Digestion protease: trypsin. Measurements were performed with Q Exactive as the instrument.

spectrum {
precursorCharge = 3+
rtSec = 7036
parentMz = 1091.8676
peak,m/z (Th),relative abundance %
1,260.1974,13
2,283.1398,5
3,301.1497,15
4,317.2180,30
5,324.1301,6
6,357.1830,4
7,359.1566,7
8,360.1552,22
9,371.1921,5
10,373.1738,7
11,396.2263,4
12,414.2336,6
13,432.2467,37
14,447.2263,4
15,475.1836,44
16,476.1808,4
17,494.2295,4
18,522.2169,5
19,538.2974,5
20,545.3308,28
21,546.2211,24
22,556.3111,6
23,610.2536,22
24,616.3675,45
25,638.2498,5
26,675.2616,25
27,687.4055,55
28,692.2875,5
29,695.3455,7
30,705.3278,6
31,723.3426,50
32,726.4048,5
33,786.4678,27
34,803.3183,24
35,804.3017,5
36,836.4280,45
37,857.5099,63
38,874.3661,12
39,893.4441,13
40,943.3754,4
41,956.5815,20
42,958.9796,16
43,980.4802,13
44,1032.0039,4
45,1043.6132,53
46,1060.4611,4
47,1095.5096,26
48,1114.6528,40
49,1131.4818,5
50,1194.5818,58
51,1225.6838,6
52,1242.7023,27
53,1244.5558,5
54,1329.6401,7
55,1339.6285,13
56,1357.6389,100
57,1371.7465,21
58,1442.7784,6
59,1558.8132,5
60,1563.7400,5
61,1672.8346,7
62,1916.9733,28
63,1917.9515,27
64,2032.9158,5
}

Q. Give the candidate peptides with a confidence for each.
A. GHETGQIIGSDVYPFDDAEQASVAVAALDGKI (prob. 0.99)

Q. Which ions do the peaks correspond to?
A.
y2	260.1974
y3	317.2180
y4	432.2467
y5	545.3308
y6	616.3675
y7	687.4055
y8	786.4678
y9	857.5099
y10	956.5815
y11	1043.6132
y12	1114.6528
y13	1242.7023
y14	1371.7465
y15	1442.7784
y17	1672.8346
y19	1916.9733
y19^2	958.9796
b3	324.1301
b6	610.2536
b7	723.3426
b8	836.4280
b9	893.4441
b9^2	447.2263
b10	980.4802
b11	1095.5096
b12	1194.5818
b13	1357.6389
b24^2	1244.5558
b26^2	1329.6401
y4-18	414.2336
y13-17	1225.6838
y20-17^2	1032.0039
b7-18	705.3278
b13-18	1339.6285
a7	695.3455
internal-DGK	301.1497
internal-GSDV	359.1566
internal-PFD	360.1552
internal-AALD	371.1921
internal-IGSD	373.1738
internal-PFDD	475.1836
internal-PFDDA	546.2211
internal-PFDDAE	675.2616